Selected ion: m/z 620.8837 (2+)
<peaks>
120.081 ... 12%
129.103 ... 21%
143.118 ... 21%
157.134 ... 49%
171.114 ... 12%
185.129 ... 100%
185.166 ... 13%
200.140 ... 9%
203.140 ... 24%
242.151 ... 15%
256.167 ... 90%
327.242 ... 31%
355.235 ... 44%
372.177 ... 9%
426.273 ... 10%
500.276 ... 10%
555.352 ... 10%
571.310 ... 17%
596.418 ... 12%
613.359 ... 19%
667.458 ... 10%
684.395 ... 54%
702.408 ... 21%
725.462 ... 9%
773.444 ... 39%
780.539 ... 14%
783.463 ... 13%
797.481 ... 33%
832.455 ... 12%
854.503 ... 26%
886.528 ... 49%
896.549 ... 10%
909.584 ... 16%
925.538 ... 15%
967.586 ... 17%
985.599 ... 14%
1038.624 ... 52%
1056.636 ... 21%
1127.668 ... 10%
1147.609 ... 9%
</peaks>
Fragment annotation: 203.140: y2; 702.408: y6; 773.444: y7; 886.528: y8; 985.599: y9; 1056.636: y10; 1127.668: y11; 185.129: b2; 256.167: b3; 355.235: b4; 667.458: b7; 780.539: b8; 909.584: b9; 1038.624: b10; 684.395: y6-H2O; 967.586: y9-H2O; 157.134: a2; 327.242: a4; 143.118: int AV-CO; 171.114: int AV; 200.140: int AK; 242.151: int AAV; 372.177: int IEE; 500.276: int KIEE
Proposed sequence: IAAVLAKIEELA
Confidence in the match: 0.99
Modifications: none
Precursor error: +7.3 ppm
Share of listed intensity explained: 75%
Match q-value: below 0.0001
Source protein: Cell division protein ZapA (DVU_2670, Q728D3)
Location: 76-87
Taxon: Nitratidesulfovibrio vulgaris
Stretches of unproven order: L11-A12

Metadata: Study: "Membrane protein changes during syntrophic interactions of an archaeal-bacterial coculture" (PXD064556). Species listed for the study: Nitratidesulfovibrio vulgaris str. Hildenborough and Methanococcus maripaludis S2. The sample: material: whole cells; medium: CCMA medium, anaerobic, 37 °C; time: stationary phase. enzyme=trypsin. Note that the data were acquired on Orbitrap Exploris 480 with HCD fragmentation.